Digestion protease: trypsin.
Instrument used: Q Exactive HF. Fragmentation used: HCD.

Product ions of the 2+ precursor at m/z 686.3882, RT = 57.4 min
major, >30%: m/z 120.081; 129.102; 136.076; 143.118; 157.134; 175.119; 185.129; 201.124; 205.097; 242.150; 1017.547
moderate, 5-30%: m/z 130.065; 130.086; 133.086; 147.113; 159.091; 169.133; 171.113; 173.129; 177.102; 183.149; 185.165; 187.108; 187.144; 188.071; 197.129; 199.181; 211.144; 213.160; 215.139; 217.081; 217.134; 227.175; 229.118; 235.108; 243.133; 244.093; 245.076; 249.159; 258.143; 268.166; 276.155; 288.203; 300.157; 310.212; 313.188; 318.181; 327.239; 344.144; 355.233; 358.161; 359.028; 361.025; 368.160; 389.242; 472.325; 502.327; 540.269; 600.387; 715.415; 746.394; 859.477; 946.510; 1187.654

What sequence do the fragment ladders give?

Precursor neutral mass is 1370.762 Da (m/z 686.3882, charge state 2+).

Start at 19.018 (water plus a proton) and follow the y series from the C-terminus:
y1 147.113: +128.095 = K
y2 276.155: +129.042 = E
y3 389.242: +113.087 = L/I
y4 502.327: +113.085 = L/I
y6 746.394: +244.067 = a gap (could be D + E, in either order)
y7 859.477: +113.083 = L/I
y8 946.510: +87.033 = S
y9 1017.547: +71.037 = A
y11 1187.654: +170.107 = a gap (could be A + V, or G + L/I, in either order)
Remaining mass between the last y ion and MH+: 184.12 = a gap (could be A + L/I, in either order)

b series, read from the N-terminus, starting from a proton (1.007):
b2 185.129: +184.122 = a gap (could be A + L/I, in either order)
b3 242.150: +57.021 = G
b4 355.233: +113.083 = L/I

Putting the steps together: <184.122>GLASL<244.067>LLEK. This is not a full sequence. Each L may be isoleucine.

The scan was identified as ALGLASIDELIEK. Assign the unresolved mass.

- AL: calculated 184.121, observed 184.122
- DE: calculated 244.070, observed 244.067
The peptide's calculated mass is 1370.766 Da.

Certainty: 99%
Labelled peaks: y1-H2O 129.102 | y1-NH3 130.086 | y1 147.113 | a2 157.134 | b2 185.129 | b3 242.150 | y2-H2O 258.143 | y2 276.155 | a4 327.239 | b4 355.233 | int(IDE) 358.161 | y3 389.242 | y4 502.327 | y6 746.394 | y7 859.477 | y8 946.510 | y9 1017.547 | y11 1187.654